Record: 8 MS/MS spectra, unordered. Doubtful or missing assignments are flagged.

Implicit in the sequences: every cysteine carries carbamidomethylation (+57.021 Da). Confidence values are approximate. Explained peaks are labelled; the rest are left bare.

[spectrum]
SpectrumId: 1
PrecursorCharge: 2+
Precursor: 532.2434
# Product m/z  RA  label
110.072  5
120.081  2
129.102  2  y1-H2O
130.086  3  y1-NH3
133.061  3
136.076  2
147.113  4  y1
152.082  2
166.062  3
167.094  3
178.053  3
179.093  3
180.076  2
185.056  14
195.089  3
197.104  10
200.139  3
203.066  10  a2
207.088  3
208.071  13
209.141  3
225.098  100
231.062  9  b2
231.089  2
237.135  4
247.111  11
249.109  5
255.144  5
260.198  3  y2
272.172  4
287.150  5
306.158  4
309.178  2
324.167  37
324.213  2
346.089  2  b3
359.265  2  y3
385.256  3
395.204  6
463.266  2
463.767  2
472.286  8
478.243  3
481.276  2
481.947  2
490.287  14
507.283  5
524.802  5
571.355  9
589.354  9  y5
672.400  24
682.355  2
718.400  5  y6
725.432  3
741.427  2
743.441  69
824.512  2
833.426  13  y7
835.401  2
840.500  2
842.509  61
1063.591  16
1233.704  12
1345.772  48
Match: DDDETEVLK
Estimated probability: 90%
Elemental formula: C43H70N10O21 | Bond coverage: 6 of 8 | Protein: X-ray repair cross-complementing protein 5 (XRCC5, P13010) | Cleavage: one end was not made by the enzyme | Order taken from the database: T5-E6

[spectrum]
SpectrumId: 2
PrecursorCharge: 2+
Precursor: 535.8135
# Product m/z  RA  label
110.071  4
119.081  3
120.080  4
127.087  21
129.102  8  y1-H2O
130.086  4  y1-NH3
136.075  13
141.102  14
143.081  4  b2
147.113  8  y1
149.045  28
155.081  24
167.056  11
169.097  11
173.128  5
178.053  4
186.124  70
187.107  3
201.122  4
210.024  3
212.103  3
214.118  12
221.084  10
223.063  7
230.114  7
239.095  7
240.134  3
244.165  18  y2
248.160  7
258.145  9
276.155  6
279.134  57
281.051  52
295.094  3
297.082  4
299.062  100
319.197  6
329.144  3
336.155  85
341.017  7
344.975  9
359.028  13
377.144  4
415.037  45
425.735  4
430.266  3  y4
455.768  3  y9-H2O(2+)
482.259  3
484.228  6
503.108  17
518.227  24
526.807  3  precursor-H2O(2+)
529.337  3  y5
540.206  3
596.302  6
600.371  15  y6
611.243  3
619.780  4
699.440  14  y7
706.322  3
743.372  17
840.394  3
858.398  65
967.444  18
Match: AATQVAVSVPK
Estimated probability: 90%
Elemental formula: C47H83N13O15 | Bond coverage: 7 of 10 | Protein: Eukaryotic translation initiation factor 4 gamma 1 (EIF4G1, Q04637) | Cleavage: one end was not made by the enzyme | Order taken from the database: T3-Q4, S8-V9

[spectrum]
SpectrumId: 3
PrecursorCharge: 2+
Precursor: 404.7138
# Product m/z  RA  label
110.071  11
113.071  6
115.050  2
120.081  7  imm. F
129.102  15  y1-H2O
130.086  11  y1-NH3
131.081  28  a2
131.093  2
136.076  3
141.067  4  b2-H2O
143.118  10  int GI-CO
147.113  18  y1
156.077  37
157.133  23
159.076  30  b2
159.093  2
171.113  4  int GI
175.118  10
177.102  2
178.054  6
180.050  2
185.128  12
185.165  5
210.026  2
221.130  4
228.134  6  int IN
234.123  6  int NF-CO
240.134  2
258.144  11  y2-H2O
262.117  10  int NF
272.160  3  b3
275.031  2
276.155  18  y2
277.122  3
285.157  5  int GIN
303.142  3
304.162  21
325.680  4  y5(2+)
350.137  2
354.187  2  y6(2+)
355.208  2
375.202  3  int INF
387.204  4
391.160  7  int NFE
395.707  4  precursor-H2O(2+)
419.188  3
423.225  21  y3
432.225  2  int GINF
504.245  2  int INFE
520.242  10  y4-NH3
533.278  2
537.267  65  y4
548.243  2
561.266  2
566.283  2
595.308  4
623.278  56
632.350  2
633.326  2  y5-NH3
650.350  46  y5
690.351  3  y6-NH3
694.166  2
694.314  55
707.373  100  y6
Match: TGINFEK
Estimated probability: 99%
Elemental formula: C36H57N9O12 | Bond coverage: 6 of 6 | Cleavage: one end was not made by the enzyme | Order taken from the database: none

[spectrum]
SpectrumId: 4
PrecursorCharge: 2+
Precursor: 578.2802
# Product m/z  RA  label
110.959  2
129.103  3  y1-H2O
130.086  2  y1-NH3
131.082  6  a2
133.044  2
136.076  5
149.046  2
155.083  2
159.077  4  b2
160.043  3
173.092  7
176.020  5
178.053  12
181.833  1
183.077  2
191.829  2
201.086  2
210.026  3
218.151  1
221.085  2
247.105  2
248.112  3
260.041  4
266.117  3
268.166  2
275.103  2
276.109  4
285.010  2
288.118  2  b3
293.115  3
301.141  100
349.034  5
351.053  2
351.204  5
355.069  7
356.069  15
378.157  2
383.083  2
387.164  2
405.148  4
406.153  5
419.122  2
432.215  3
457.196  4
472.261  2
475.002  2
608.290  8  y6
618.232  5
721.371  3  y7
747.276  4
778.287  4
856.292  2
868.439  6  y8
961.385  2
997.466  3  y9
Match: SAEFITADSSK
Estimated probability: 75%

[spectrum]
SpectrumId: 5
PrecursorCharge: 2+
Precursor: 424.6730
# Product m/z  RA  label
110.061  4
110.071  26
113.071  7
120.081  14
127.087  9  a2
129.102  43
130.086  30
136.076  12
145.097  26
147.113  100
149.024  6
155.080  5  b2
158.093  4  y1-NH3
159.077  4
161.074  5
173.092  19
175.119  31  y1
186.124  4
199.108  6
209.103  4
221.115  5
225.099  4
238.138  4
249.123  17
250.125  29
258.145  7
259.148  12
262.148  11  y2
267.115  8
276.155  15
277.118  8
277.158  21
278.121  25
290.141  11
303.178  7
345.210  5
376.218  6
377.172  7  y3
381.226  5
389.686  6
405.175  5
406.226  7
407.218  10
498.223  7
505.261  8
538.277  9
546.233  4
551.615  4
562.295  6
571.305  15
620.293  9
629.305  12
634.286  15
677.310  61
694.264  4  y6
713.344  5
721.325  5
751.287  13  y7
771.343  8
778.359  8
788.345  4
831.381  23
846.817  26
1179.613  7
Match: PGDSDDSR
Estimated probability: 75%

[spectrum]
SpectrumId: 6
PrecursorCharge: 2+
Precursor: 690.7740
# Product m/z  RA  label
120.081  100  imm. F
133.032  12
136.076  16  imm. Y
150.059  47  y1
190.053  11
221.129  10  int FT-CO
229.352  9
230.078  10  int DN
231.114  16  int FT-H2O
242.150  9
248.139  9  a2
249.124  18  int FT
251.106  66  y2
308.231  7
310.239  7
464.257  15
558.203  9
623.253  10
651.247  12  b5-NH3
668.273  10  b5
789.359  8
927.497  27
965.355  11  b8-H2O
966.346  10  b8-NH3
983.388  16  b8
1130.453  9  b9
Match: QFDNYGEEFTM
Estimated probability: 85%
Elemental formula: C61H81N13O22S | Bond coverage: 4 of 10 | Protein: ATP-dependent RNA helicase DDX1 (DDX1, Q92499) | Cleavage: one end was not made by the enzyme | Order taken from the database: Q1-Y5, G6-E8

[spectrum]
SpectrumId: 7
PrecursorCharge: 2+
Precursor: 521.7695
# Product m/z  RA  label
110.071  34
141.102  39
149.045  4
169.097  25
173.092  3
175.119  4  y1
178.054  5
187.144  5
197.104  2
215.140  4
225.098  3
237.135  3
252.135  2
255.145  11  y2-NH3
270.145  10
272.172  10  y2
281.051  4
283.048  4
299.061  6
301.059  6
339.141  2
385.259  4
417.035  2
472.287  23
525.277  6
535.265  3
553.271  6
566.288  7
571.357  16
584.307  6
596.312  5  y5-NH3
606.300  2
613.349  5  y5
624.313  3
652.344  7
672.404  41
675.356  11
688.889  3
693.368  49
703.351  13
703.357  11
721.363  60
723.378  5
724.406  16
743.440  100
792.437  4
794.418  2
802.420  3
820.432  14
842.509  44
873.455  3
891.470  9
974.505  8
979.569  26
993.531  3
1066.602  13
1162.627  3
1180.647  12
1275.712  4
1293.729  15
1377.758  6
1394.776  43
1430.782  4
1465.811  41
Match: NSLDPFPPR
Estimated probability: 25%

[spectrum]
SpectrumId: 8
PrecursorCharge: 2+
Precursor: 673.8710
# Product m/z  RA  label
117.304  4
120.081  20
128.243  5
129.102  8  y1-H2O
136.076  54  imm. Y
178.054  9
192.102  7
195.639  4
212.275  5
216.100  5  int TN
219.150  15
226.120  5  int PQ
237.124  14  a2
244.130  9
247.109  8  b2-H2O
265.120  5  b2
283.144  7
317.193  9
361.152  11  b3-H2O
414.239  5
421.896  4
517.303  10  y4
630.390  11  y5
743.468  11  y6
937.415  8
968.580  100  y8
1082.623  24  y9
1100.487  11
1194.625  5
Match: YTNPQLLEQLK
Estimated probability: 99%
Elemental formula: C61H99N15O19 | Bond coverage: 5 of 10 | Protein: pre-mRNA 3' end processing protein WDR33 (WDR33, Q9C0J8) | Cleavage: one end was not made by the enzyme | Order taken from the database: Y1-T2, P4-Q5, E8-K11

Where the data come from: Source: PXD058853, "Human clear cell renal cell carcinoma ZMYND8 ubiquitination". This sample is of Homo sapiens origin. Digestion enzyme: trypsin. Spectra were acquired on LTQ Orbitrap Elite. These are deconvoluted peaks, so an ion of higher charge, the precursor included, can appear at its 1+ m/z.